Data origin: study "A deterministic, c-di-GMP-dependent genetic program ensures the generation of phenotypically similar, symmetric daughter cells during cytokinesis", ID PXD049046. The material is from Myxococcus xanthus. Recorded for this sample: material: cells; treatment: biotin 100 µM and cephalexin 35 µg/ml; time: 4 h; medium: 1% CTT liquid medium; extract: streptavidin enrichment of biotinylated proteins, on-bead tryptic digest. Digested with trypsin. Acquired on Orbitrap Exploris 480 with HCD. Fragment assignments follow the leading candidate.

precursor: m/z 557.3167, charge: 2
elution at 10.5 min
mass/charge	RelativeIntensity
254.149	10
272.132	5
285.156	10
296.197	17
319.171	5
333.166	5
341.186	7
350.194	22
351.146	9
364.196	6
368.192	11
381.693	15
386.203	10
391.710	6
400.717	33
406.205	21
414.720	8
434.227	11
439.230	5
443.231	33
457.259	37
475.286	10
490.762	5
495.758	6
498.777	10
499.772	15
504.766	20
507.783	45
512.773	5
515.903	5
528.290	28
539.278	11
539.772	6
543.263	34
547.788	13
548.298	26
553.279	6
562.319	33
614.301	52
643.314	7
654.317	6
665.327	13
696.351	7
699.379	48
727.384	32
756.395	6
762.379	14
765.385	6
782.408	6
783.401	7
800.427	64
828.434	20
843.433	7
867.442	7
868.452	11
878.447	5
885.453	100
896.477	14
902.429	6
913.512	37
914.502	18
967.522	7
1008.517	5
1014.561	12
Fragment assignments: 475.29 [y5]; 562.32 [y6]; 699.38 [y7]; 350.19 [y7^2]; 800.43 [y8]; 400.72 [y8^2]; 913.51 [y9]; 457.26 [y9^2]; 1014.56 [y10]; 507.78 [y10^2]; 783.40 [b8]; 896.48 [b9]; 967.52 [b10]; 341.19 [y7-H2O^2]; 391.71 [y8-H2O^2]; 498.78 [y10-H2O^2]; 296.20 [b3-H2O]; 765.39 [b8-H2O]; 439.23 [internal ITHS]
What it could be:
- VTITHSSGLAK (firm)
Chemical formula: C48H84N14O16
Monoisotopic mass: 1112.6190 Da
Precursor error: -0.1 ppm
Intensity explained: 39%
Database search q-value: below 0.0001
Taxon: Myxococcus xanthus
Precursor neutral mass: 1112.619 Da
Order not fixed by the main ion series: S7-G8
Probably co-isolated: NLGTIAHSGSR (2+, m/z 556.79): 285.16 [b3]; 319.17 [y3]; 386.20 [b4]; 406.21 [y4]; 543.26 [y5]; 614.30 [y6]; 727.38 [y7]; 828.43 [y8]; 885.45 [y9]